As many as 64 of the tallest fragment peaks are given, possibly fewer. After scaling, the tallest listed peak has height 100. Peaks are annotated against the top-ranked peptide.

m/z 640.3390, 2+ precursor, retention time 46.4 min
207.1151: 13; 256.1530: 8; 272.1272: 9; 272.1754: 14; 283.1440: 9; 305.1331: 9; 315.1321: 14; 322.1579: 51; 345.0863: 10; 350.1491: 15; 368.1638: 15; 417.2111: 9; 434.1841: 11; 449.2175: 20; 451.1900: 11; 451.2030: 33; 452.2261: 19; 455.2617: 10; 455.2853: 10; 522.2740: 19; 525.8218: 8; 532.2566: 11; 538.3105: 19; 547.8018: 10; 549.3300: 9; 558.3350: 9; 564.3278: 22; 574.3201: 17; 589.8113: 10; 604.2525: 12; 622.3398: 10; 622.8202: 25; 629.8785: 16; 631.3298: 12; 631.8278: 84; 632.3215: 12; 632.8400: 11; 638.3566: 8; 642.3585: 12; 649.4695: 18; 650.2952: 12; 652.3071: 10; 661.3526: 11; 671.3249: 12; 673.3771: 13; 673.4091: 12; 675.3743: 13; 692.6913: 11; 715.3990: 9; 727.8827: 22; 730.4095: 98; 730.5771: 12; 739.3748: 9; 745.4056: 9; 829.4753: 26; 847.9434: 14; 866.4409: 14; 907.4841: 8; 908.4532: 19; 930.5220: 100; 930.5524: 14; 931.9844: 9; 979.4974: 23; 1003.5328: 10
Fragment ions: 574.3201 y6, 673.3771 y7 +V, 730.4095 y8 +G, 829.4753 y9 +V, 930.5220 y10 +T, 350.1491 b2 +WY, 451.2030 b3 +T, 532.2566 b4-H2O, 322.1579 a2, 631.3298 prec-H2O++, 631.8278 prec-NH3++
Shortlist: {"WYTVGVAGN[Deamidated]AIK": "70%", "something else": "30%"}
Precursor neutral mass: 1278.663 Da

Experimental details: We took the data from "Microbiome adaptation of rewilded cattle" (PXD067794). The sample was sourced from Bos taurus. Conditions of this sample: material: feces; setting: rewilded free-ranging herd, forest and coastal foraging; extract: microbial cell protein, in-gel tryptic digest. The proteins underwent trypsin digestion. Mass spectrometer: timsTOF Pro.